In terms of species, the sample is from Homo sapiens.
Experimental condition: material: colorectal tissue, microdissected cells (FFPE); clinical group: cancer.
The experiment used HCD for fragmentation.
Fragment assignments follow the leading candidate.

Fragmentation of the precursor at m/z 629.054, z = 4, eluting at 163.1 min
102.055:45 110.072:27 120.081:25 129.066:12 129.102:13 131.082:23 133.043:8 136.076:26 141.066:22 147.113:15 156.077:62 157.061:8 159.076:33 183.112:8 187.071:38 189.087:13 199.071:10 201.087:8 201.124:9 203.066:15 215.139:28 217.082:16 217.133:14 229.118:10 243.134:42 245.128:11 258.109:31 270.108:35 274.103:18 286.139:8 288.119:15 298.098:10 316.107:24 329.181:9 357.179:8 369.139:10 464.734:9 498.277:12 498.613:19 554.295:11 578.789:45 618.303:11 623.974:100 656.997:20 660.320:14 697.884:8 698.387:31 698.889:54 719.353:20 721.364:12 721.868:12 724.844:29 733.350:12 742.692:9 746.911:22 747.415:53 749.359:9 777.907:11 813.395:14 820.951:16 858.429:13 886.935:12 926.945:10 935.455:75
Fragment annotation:
* 102.055 = imm. E
* 110.072 = imm. H
* 120.081 = imm. F
* 131.082 = a2
* 133.043 = imm. C(cam)
* 136.076 = imm. Y
* 141.066 = b2-H2O
* 156.077 = y1
* 159.076 = b2
* 258.109 = internal EAG
* 270.108 = b3-H2O
* 286.139 = internal GEV
* 288.119 = b3
* 298.098 = y2-H2O
* 316.107 = y2
* 357.179 = internal AGEV
* 623.974 = y15^3
* 656.997 = y16^3
* 742.692 = y19^3
* 813.395 = y13^2
* 886.935 = y14^2
* 926.945 = y15-NH3^2
* 935.455 = y15^2
Likeliest peptide: ASEAGEVPFNHEILREAYALC[Carbamidomethyl]H [probable]
Chemical formula: C110H165N31O35S
Matched intensity: 47%
Protein's organism: Homo sapiens